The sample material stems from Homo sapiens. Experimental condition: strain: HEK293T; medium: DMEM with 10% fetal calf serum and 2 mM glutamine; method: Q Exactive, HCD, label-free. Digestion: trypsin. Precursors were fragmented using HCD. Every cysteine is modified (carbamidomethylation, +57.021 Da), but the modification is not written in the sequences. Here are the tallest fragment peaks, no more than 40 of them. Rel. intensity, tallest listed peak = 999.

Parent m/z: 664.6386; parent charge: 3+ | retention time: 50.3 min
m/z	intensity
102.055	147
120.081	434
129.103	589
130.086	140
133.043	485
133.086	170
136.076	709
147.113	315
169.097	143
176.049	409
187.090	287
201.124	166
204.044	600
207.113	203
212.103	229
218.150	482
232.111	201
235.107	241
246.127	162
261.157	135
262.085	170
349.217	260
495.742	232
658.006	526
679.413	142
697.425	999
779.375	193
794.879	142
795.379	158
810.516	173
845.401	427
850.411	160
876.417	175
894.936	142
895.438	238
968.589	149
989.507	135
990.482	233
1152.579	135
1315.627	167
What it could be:
#1 (+43.01)-CVTCIYYLNKDWDAK, 0.99
Explained intensity: 50%
Bonds covered: 9 of 14
Source protein: Egl nine homolog 1 (EGLN1, Q9GZT9)
Species: Homo sapiens
Neutral mass: 1990.894 Da
Residues whose order the peaks leave open: C4-I5, N9-D13
Annotated peaks: 136.076 -> imm(Y), 204.044 -> b1, 129.103 -> y1-H2O, 133.043 -> imm(C(cam)), 218.150 -> y2, 845.401 -> y13^2, 176.049 -> a1, 147.113 -> y1, 895.438 -> y14^2 isotope, 876.417 -> y7, 1315.627 -> y10, 201.124 -> y2-NH3, 795.379 -> y12^2 isotope, 794.879 -> y12^2, 894.936 -> y14^2, 130.086 -> y1-NH3, 1152.579 -> y9, 989.507 -> y8